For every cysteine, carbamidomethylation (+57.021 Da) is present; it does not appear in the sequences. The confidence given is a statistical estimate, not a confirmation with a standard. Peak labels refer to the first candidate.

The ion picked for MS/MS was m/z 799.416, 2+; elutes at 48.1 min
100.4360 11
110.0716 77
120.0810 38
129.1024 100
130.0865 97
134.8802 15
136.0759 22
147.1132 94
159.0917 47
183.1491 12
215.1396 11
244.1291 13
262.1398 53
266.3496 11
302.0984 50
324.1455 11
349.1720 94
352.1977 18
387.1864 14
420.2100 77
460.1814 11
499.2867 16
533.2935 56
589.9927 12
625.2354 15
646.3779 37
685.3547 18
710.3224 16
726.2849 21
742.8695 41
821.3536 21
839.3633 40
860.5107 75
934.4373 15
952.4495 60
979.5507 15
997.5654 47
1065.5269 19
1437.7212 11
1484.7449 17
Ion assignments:
y1	147.11
y2	262.14
y3	349.17
y4	420.21
y5	533.29
y6	646.38
y8	860.51
y9	997.57
y9 2+	499.29
y12 2+	685.35
y13	1484.74
y13 2+	742.87
b7	839.36
b8	952.45
b9	1065.53
y1-H2O	129.10
y1-NH3	130.09
y2-H2O	244.13
y9-H2O	979.55
b7-H2O	821.35
b8-H2O	934.44
internal-TI	215.14
internal-N[Deamidated]GE	302.10
internal-WH	324.15
internal-HTI	352.20
internal-LASD	387.19
H immonium	110.07
W immonium	159.09
Hits:
1. IN[Deamidated]GEWHTIILASDK, firm
Mods: deamidation on N2
Molecular formula: C72H112N18O23
Calculated mass: 1596.8148 Da
Backbone bonds with an ion: 11 of 13
Stretches of unproven order: G3-W5

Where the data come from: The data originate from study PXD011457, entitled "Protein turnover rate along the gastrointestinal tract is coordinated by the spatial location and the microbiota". The sample is from Mus musculus. Sample conditions: treatment: germ-free. For digestion, trypsin was used. The method of fragmentation was HCD.